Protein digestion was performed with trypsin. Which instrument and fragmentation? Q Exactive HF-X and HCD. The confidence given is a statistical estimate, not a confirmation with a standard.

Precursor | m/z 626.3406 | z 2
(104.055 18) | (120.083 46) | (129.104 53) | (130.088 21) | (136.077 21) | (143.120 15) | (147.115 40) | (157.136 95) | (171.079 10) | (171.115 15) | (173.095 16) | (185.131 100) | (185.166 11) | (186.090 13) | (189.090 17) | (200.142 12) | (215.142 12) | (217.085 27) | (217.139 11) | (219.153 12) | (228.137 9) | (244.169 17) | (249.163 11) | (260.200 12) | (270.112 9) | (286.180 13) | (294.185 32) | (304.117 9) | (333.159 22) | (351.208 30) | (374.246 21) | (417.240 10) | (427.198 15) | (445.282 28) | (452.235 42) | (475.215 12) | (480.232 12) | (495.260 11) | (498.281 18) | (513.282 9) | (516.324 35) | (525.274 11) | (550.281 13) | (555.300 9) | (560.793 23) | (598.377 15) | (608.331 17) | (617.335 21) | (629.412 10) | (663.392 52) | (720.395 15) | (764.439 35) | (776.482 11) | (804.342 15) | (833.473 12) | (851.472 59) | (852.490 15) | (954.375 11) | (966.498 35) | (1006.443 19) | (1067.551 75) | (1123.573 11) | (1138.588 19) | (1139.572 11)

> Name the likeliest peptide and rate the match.
LATDSTFAANIK
Estimated confidence: firm, 99%

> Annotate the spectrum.
185.131 (b2), 157.136 (a2), 1067.551 (y10), 851.472 (y8), 129.104 (y1-H2O), 663.392 (y6), 120.083 (Imm-F), 147.115 (y1), 516.324 (y5), 966.498 (y9), 764.439 (y7), 445.282 (y4), 217.085 (int(TD)), 560.793 (y11-H2O(2+)), 374.246 (y3), 617.335 (precursor-H2O(2+)), 130.088 (y1-NH3), 1138.588 (y11), 189.090 (int(ST)), 173.095 (int(AT)), 186.090 (int(AN)), 286.180 (b3), 260.200 (y2), 200.142 (int(NI-CO)), 525.274 (y10-H2O(2+)), 171.079 (int(ST-H2O)), 417.240 (y8-H2O(2+)), 304.117 (int(TDS)), 228.137 (int(NI))

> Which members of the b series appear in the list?
b2 and b3.

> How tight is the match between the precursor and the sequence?
Calculation gives m/z 626.3326, hence an error of +12.8 ppm.

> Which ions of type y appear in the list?
y1, y2, y3, y4, y5, y6, y7, y8, y9, y10 and y11.